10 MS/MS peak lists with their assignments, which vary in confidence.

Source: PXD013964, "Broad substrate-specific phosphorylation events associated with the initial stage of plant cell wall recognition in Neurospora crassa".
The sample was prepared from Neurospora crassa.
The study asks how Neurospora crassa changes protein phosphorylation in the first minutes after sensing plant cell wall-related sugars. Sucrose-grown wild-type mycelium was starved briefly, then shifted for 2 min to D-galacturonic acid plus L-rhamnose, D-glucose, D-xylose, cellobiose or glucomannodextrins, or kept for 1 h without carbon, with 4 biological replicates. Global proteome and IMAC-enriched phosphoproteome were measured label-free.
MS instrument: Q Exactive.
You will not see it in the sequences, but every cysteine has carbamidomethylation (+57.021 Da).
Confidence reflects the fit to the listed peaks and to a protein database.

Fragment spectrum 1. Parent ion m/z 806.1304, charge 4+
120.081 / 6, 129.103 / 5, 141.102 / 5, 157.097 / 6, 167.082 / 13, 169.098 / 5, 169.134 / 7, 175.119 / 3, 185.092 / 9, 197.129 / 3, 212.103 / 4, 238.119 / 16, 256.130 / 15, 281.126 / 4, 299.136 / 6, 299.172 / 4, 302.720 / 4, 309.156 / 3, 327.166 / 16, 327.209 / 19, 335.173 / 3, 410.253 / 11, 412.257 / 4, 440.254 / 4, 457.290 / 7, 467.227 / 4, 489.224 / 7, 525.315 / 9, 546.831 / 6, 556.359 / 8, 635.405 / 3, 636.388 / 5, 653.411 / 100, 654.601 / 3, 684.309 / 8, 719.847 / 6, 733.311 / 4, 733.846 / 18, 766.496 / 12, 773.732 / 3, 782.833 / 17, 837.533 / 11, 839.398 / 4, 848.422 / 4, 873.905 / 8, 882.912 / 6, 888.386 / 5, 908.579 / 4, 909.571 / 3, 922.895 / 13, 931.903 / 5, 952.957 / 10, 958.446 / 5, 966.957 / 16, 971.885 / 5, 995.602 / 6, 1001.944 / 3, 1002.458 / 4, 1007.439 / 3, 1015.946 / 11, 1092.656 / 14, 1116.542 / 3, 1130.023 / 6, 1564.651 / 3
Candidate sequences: no confident match

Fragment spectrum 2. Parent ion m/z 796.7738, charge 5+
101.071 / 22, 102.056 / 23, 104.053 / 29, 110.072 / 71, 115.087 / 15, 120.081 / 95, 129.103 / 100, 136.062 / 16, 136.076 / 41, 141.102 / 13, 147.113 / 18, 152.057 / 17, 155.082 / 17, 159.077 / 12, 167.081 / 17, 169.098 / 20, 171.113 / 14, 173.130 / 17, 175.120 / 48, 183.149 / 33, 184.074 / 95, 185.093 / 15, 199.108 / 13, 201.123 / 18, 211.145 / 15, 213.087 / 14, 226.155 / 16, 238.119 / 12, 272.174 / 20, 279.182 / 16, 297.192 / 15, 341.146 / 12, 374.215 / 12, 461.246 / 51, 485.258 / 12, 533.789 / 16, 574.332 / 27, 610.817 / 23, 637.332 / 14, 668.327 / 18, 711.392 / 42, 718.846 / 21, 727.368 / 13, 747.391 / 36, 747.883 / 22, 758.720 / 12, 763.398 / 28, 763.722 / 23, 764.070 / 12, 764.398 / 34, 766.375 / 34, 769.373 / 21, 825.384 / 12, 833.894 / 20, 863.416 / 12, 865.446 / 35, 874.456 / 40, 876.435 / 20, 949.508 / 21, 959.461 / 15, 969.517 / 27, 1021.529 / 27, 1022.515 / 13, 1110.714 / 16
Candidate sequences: no peptide assigned

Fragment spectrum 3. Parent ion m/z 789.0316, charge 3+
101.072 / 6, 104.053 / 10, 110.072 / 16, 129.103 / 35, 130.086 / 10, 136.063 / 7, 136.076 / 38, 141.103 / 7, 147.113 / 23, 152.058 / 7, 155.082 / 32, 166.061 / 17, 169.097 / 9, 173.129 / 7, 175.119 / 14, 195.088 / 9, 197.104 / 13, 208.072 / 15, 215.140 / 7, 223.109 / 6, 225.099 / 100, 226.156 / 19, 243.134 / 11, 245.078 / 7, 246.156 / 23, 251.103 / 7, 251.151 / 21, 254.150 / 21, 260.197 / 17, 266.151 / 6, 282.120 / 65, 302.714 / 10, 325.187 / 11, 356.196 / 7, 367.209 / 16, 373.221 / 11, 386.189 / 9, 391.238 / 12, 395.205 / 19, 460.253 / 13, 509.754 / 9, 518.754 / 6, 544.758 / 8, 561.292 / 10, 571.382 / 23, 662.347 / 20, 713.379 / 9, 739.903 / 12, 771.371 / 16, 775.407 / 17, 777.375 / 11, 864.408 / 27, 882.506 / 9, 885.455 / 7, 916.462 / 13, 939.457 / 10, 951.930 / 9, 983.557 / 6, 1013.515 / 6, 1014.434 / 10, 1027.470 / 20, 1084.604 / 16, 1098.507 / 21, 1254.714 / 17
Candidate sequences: {"KAS(+79.97)TTISGGMPGVAYSDTTSPTR": "35%", "KASTTIS(+79.97)GGMPGVAYSDTTSPTR": "25%", "KASTT(+79.97)ISGGMPGVAYSDTTSPTR": "20%", "KAST(+79.97)TISGGMPGVAYSDTTSPTR": "15%"}
Marked peaks for the first candidate:
175.119 y(1)
373.221 y(3)
460.253 y(4)
662.347 y(6)
777.375 y(7)
864.408 y(8)
1027.470 y(9)
1098.507 y(10)
1014.434 b(10)
356.196 y(3)-NH3
916.462 b(10)-H3PO4
1013.515 b(11)-H3PO4
254.150 int. PGV
325.187 int. PGVA
104.053 imm(M)
136.076 imm(Y)

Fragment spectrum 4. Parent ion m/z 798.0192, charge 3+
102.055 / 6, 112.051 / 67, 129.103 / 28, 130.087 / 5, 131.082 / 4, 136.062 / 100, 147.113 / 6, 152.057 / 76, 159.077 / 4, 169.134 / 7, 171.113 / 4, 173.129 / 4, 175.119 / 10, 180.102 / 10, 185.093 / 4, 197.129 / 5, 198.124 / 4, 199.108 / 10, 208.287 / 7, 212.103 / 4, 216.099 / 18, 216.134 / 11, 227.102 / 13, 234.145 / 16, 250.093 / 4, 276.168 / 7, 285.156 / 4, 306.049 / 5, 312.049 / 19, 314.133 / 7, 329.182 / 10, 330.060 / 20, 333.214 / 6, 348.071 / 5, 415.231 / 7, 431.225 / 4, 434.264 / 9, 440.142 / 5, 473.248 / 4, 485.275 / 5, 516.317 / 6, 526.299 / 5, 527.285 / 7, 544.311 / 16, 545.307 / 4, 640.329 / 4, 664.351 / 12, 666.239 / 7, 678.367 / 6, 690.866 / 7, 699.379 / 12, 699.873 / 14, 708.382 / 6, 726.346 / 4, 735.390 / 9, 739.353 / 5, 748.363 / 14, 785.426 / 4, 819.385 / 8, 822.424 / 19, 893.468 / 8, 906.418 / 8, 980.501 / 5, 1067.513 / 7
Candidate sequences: {"SKSQIPESS(+79.97)DGESSASATETVSK": "45%", "SKSQIPES(+79.97)SDGESSASATETVSK": "40%", "SKSQIPESSDGES(+79.97)SASATETVSK": "10%"}
Marked peaks for the first candidate:
147.113 y(1)
234.145 y(2)
333.214 y(3)
434.264 y(4)
664.351 y(6)
735.390 y(7)
822.424 y(8)
893.468 y(9)
980.501 y(10)
1067.513 y(11)
216.134 b(2)
431.225 b(4)
544.311 b(5)
129.103 y(1)-H2O
130.087 y(1)-NH3
198.124 b(2)-H2O
199.108 b(2)-NH3
285.156 b(3)-H2O
526.299 b(5)-H2O
527.285 b(5)-NH3
516.317 a(5)
314.133 int. PES
329.182 int. SQI
102.055 imm(E)
545.307 b(5) iso1

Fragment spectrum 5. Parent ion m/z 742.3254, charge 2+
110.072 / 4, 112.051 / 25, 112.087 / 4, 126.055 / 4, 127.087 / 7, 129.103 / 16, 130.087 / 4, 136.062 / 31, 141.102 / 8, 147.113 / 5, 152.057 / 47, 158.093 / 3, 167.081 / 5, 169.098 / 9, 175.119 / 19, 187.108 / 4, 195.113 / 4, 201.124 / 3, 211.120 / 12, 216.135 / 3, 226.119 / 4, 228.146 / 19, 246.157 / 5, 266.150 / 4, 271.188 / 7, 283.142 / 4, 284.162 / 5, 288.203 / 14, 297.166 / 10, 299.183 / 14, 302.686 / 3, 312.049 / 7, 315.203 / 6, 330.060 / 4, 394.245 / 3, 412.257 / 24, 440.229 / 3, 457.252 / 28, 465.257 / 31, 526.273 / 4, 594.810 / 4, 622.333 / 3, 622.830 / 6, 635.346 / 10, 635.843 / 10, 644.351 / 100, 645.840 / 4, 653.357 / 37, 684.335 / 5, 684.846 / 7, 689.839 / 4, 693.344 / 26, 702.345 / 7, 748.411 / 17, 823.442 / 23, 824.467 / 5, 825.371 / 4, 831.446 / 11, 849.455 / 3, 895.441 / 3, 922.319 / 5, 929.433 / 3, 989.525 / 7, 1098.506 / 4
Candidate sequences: {"ARAPS(+79.97)PSLS(+79.97)PNAR": "95%"}
Modifications: phosphorylation on S5 and phosphorylation on S9 | Calculated monoisotopic mass: 1482.6382 Da | Mass error: -1.3 ppm | Explained intensity: 28%
Marked peaks:
175.119 y(1)
246.157 y(2)
457.252 y(4)
228.146 b(2)
299.183 b(3)
158.093 y(1)-NH3
440.229 y(4)-NH3
526.273 y(5)-H3PO4
823.442 y(8)-H3PO4
211.120 b(2)-NH3
465.257 b(5)-H3PO4
929.433 b(9)-H3PO4
271.188 a(3)
693.344 p-H3PO4(2+)
283.142 int. PNA
112.087 imm(R-NH3)

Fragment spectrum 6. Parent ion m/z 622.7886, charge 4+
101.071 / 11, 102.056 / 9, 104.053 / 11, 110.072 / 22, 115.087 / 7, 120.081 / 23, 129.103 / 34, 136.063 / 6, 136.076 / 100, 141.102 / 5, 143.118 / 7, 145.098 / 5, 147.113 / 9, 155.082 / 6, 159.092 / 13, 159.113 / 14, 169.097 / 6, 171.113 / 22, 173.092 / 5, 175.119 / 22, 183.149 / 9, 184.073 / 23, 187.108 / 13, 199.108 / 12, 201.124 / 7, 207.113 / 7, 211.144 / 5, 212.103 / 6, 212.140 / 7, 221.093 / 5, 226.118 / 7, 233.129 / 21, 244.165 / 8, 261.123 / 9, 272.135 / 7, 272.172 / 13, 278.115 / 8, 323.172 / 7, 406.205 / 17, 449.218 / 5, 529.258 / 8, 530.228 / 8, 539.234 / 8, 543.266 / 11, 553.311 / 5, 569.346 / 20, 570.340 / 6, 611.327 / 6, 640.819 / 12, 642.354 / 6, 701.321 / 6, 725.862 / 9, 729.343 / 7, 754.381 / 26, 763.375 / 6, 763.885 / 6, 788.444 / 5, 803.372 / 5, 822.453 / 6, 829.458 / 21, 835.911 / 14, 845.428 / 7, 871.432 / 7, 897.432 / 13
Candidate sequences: not identified

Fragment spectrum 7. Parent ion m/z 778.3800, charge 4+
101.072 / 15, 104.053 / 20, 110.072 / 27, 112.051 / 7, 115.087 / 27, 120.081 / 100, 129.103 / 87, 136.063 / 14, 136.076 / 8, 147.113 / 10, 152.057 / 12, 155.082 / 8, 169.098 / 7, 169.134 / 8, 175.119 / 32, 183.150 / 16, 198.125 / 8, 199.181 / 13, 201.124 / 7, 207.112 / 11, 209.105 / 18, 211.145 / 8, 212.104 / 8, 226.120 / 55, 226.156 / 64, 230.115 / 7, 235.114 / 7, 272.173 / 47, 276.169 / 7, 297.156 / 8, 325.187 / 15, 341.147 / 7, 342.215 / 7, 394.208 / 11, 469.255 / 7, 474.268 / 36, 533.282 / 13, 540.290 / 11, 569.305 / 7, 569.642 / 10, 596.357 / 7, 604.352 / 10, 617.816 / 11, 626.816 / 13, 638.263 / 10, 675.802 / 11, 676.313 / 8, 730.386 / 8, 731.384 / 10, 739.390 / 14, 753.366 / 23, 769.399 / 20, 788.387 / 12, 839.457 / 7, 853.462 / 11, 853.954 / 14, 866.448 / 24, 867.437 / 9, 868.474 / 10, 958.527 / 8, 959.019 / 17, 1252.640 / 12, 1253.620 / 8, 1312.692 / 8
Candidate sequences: unassigned

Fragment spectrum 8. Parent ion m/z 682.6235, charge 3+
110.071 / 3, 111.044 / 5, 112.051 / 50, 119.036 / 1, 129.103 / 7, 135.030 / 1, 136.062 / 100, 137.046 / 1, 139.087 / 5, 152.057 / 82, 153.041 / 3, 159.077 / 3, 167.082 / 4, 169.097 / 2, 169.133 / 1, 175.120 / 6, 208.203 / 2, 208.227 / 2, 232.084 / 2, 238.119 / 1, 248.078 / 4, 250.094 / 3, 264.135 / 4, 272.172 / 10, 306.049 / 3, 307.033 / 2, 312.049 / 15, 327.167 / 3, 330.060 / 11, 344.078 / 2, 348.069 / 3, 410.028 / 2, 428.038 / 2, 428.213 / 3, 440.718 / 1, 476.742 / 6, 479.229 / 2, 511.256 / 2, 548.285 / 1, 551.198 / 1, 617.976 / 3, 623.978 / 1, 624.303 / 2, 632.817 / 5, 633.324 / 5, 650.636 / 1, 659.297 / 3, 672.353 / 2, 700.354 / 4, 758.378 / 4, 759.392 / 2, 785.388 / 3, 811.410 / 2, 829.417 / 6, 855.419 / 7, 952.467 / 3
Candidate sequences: unidentified

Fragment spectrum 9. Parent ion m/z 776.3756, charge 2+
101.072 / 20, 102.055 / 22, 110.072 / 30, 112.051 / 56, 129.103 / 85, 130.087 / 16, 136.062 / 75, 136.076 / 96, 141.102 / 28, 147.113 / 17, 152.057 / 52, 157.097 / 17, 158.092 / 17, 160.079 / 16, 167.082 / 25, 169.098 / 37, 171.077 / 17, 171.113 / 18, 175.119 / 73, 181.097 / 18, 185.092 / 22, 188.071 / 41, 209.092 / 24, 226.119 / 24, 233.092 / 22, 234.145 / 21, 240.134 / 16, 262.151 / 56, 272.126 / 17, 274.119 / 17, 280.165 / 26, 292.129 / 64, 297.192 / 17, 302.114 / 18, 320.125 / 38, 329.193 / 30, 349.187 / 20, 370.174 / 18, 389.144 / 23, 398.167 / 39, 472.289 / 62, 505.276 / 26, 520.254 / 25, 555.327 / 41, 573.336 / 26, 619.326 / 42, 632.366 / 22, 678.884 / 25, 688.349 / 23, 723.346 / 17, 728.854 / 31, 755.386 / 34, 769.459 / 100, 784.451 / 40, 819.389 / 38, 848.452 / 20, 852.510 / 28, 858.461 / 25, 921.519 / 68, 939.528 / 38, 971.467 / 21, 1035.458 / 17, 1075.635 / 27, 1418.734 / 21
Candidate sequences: {"VGDGSVST(+79.97)PVTPISR": "85%", "VGDGSVS(+79.97)TPVTPISR": "10%"}
Modifications: phosphorylation on T8 | Calculated monoisotopic mass: 1550.7342 Da | Mass error: +1.6 ppm | Explained intensity: 27%
Marked peaks for the first candidate:
175.119 y(1)
262.151 y(2)
472.289 y(4)
573.336 y(5)
769.459 y(7)
157.097 b(2)
272.126 b(3)
158.092 y(1)-NH3
555.327 y(5)-H2O
939.528 y(9)-H3PO4
398.167 b(5)-H2O
129.103 a(2)

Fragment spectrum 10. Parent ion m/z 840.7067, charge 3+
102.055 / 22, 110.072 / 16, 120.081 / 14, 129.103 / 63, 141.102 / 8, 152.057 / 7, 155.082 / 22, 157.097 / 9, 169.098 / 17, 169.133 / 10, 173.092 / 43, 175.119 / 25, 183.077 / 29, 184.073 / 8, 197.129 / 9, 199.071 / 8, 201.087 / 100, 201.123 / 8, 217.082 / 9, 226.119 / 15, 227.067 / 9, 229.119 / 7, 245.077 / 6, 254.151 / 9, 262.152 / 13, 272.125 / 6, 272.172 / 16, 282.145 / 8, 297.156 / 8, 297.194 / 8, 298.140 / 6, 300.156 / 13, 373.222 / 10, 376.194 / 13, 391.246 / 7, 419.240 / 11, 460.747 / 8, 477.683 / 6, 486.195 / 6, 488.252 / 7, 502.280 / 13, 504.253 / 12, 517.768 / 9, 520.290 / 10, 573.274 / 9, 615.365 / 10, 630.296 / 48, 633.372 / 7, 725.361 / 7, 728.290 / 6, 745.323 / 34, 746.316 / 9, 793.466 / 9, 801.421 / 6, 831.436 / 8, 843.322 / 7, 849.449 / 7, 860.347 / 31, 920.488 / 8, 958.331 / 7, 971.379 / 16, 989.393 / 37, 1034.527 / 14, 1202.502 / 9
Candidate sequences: {"EAVPALHTISEAGGVEDDGS(+79.97)QNSR as its M+1 isotope": "99%"}
Modifications: phosphorylation on S20 | Calculated monoisotopic mass: 2518.0973 Da | Explained intensity: 71%
Marked peaks:
175.119 y(1)
262.152 y(2)
376.194 y(3)
504.253 y(4)
958.331 y(8)
201.087 b(2)
300.156 b(3)
573.274 y(5)-H3PO4
630.296 y(6)-H3PO4
745.323 y(7)-H3PO4
860.347 y(8)-H3PO4
989.393 y(9)-H3PO4
1202.502 y(12)-H3PO4
183.077 b(2)-H2O
282.145 b(3)-H2O
801.421 b(8)-H2O
102.055 a(1)
173.092 a(2)
129.103 int. GV-CO
141.102 int. PA-CO
157.097 int. GV
169.098 int. PA
169.133 int. VP-CO
197.129 int. VP
199.071 int. SE-H2O
201.123 int. IS
217.082 int. SE
227.067 int. ED-H2O
229.119 int. VE
245.077 int. ED
419.240 int. PALH
520.290 int. PALHT
633.372 int. PALHTI
110.072 imm(H)
746.316 y(7)-H3PO4 iso1